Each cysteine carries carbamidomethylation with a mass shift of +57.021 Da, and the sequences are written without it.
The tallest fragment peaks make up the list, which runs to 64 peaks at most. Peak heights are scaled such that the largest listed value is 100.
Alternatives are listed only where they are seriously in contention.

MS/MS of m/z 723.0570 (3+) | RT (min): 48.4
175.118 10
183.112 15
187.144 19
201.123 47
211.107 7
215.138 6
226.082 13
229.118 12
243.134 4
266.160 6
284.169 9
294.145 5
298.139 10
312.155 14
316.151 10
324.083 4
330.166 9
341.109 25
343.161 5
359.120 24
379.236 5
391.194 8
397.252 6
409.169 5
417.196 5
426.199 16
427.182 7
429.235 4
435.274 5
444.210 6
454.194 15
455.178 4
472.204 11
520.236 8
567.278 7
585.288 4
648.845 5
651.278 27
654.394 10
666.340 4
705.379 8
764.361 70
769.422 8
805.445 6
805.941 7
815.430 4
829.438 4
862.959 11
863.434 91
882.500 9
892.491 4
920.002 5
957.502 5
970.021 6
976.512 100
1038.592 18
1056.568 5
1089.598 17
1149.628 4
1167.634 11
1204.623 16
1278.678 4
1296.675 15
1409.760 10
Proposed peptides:
  EVTLDSLLEEGVLDKEIHK: 99%
Modified residues: none | Formula: C95H159N23O34 | Calculated mass: 2166.1420 Da | Cleavages seen: 13 of 18 | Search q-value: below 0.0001 | Organism: Saccharomyces cerevisiae | Order not fixed by the main ion series: E1-V2, S6-L7, G11-V12, K15-E16, H18-K19
Matched peaks:
* 201.123 = a2
* 1038.592 = y9
* 1296.675 = y11
* 312.155 = b3-H2O
* 229.118 = b2
* 1167.634 = y10
* 862.959 = y15++
* 316.151 = int LDS
* 654.394 = y5
* 1409.760 = y12
* 298.139 = int LDS-H2O
* 284.169 = y2
* 330.166 = b3
* 882.500 = y7
* 769.422 = y6
* 705.379 = y12++
* 211.107 = b2-H2O
* 805.941 = y14++ 13C
* 266.160 = y2-H2O
* 970.021 = y17++
* 397.252 = y3
* 805.445 = y14++
* 417.196 = int TLDS
* 648.845 = y11++
* 429.235 = int VTLD
* 1149.628 = y10-H2O
* 1278.678 = y11-H2O

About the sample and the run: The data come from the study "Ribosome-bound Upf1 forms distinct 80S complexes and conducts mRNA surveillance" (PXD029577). Species of origin: Saccharomyces cerevisiae. The peptides result from digestion with trypsin.